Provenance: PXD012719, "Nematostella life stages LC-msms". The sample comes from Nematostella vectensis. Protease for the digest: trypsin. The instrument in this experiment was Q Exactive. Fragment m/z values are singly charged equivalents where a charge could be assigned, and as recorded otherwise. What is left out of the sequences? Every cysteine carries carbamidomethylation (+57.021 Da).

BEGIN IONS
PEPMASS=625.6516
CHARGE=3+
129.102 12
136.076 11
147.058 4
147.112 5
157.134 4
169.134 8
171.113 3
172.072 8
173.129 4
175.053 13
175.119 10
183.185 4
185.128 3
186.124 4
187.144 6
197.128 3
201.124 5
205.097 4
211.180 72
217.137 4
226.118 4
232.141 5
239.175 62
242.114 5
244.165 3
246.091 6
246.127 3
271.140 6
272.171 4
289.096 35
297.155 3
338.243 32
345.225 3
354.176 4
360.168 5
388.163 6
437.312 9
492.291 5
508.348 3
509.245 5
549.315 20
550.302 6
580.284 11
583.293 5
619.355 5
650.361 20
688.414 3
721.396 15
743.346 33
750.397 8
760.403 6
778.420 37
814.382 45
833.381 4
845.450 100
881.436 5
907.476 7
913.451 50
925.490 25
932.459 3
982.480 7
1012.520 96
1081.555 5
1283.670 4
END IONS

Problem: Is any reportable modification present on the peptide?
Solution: None to report.

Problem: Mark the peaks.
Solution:
m/z 175.119: y1
m/z 232.141: y2
m/z 345.225: y3
m/z 492.291: y4
m/z 549.315: y5
m/z 650.361: y6
m/z 721.396: y7
m/z 778.420: y8
m/z 925.490: y9
m/z 1283.670: y13
m/z 760.403: y8-H2O
m/z 907.476: y9-H2O
m/z 833.381: b9-H2O

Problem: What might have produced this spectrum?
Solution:
  SSFNGVSATVFGATGFLGR (0.99)

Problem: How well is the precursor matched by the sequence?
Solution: The error is +0.4 ppm relative to the theoretical m/z of 625.6514.

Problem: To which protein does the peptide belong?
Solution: NADH dehydrogenase [ubiquinone] 1 alpha subcomplex subunit 9, mitochondrial (NEMVEDRAFT_v1g246453, A7SNV3), residues 41 to 59.